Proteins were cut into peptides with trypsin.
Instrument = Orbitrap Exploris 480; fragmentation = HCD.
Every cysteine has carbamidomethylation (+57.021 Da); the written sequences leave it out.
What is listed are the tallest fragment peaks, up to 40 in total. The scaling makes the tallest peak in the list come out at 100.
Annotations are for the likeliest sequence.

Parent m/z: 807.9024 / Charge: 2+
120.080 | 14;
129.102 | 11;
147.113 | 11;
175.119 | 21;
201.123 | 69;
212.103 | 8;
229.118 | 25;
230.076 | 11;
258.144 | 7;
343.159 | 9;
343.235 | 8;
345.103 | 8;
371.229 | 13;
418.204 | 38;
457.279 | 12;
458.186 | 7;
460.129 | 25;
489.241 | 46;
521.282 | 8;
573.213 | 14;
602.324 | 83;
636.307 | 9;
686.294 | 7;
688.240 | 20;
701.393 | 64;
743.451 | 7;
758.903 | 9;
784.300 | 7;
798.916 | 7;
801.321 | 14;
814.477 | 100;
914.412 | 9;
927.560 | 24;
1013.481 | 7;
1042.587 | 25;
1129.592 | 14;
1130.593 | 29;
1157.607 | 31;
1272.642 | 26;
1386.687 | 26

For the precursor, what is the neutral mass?
Evaluating 2 × (m/z − 1.00728) gives 1613.790 Da.

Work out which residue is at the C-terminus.
R, arginine.

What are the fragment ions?
mz,ion
175.119,y1
418.204,y4
489.241,y5
602.324,y6
701.393,y7
814.477,y8
927.560,y9
1042.587,y10
1157.607,y11
1272.642,y12
1386.687,y13
229.118,b2
343.159,b3
458.186,b4
573.213,b5
688.240,b6
801.321,b7
914.412,b8
1013.481,b9
784.300,b7-NH3
201.123,a2
230.076,ND internal
345.103,NDD internal
460.129,NDDD internal

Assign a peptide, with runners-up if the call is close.
DINDDDILVLAGADR
Match confidence: near certain, 99%

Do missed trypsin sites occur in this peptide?
Missed sites: 0.